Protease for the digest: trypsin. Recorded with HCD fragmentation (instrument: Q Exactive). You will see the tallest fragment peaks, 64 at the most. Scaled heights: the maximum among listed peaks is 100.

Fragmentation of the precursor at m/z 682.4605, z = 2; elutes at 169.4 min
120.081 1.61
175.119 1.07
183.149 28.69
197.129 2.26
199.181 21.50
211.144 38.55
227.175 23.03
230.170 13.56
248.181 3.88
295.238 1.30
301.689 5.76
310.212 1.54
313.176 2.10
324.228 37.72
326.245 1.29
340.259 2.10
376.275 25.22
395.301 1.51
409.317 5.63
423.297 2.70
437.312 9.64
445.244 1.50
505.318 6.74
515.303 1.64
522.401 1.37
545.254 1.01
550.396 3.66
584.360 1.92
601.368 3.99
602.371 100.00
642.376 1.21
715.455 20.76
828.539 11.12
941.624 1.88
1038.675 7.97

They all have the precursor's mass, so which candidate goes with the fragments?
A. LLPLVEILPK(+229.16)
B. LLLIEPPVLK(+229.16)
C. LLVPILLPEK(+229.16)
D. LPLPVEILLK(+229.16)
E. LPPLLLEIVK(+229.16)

Answer: C

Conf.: 99%
Matched peaks:
183.149,int(PI-CO)
197.129,int(VP)
199.181,a2
211.144,int(PI)
227.175,b2
230.170,intact tag
310.212,int(LVP)
324.228,int(PIL)
326.245,b3
340.259,int(ILL)
376.275,y1
395.301,a4
423.297,b4
437.312,int(PILL)
505.318,y2
584.360,y3-H2O
602.371,y3
715.455,y4
828.539,y5
941.624,y6
1038.675,y7